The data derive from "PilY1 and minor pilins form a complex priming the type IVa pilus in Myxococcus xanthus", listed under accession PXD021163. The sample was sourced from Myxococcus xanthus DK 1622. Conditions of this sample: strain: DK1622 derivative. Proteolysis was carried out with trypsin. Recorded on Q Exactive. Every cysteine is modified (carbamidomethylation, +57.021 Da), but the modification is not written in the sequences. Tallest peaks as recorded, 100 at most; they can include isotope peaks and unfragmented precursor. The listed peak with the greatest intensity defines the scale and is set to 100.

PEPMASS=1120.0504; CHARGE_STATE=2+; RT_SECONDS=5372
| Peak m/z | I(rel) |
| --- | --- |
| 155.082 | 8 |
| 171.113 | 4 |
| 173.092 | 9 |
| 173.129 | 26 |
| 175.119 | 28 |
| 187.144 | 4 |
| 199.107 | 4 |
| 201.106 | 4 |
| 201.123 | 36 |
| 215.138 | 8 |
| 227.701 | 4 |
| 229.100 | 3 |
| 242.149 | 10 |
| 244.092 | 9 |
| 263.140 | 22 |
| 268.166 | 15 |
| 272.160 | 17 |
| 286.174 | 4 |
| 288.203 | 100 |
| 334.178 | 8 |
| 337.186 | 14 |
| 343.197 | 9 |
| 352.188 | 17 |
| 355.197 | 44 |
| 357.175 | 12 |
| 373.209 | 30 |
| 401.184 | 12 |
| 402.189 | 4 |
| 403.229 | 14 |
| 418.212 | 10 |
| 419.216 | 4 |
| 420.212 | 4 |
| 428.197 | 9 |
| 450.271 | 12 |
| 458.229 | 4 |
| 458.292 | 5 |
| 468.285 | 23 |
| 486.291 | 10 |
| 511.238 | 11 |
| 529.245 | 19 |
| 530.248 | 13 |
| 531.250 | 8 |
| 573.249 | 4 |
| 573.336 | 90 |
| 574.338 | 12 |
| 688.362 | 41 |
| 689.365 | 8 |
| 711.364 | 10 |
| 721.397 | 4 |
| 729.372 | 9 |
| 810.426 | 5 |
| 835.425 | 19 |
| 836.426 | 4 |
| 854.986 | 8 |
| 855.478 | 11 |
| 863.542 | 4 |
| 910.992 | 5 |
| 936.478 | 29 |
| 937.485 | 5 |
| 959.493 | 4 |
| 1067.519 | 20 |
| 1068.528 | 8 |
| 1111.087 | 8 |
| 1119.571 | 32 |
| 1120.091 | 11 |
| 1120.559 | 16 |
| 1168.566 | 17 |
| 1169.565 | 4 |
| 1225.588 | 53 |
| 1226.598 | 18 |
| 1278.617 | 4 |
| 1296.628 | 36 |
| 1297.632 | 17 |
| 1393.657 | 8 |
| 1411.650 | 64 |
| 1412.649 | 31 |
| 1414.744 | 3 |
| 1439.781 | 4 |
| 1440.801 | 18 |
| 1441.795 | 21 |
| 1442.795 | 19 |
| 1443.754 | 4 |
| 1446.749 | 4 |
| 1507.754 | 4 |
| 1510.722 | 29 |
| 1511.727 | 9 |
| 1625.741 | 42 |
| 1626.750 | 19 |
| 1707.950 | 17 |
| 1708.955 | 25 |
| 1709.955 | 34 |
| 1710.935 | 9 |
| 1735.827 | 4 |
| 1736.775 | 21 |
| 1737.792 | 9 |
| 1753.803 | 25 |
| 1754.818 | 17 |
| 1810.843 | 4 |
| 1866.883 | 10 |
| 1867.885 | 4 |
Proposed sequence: SIATLQDVDAGTMTFDGIDLR - 0.99
Modified residues: none | Theoretical neutral mass: 2238.0838 Da | Precursor neutral mass: 2238.086 Da | Order taken from the database: S1-I2, G17-I18
Peak annotations:
| m/z | ion |
|---|---|
| 155.082 | int. AT-H2O |
| 171.113 | int. GI |
| 173.092 | int. AT |
| 173.129 | a2 |
| 175.119 | y1 |
| 187.144 | int. TL-CO |
| 201.123 | b2 |
| 215.138 | int. TL |
| 242.149 | int. LQ |
| 244.092 | int. QD |
| 268.166 | int. IAT-H2O |
| 272.160 | b3 |
| 286.174 | int. IAT |
| 288.203 | y2 |
| 343.197 | int. TLQ |
| 355.197 | b4-H2O |
| 357.175 | int. LQD |
| 373.209 | b4 |
| 403.229 | y3 |
| 468.285 | b5-H2O |
| 486.291 | b5 |
| 573.336 | y5 |
| 574.338 | y5 M+1 |
| 688.362 | y6 |
| 689.365 | y6 M+1 |
| 711.364 | b7-H2O |
| 729.372 | b7 |
| 835.425 | y7 |
| 836.426 | y7 M+1 |
| 936.478 | y8 |
| 937.485 | y8 M+1 |
| 1067.519 | y9 |
| 1068.528 | y9 M+1 |
| 1168.566 | y10 |
| 1169.565 | y10 M+1 |
| 1225.588 | y11 |
| 1226.598 | y11 M+1 |
| 1278.617 | y12-H2O |
| 1296.628 | y12 |
| 1297.632 | y12 M+1 |
| 1411.650 | y13 |
| 1412.649 | y13 M+1 |
| 1510.722 | y14 |
| 1511.727 | y14 M+1 |
| 1625.741 | y15 |
| 1626.750 | y15 M+1 |
| 1736.775 | y16-NH3 |
| 1737.792 | y16-NH3 M+1 |
| 1753.803 | y16 |
| 1754.818 | y16 M+1 |
| 1866.883 | y17 |
| 1867.885 | y17 M+1 |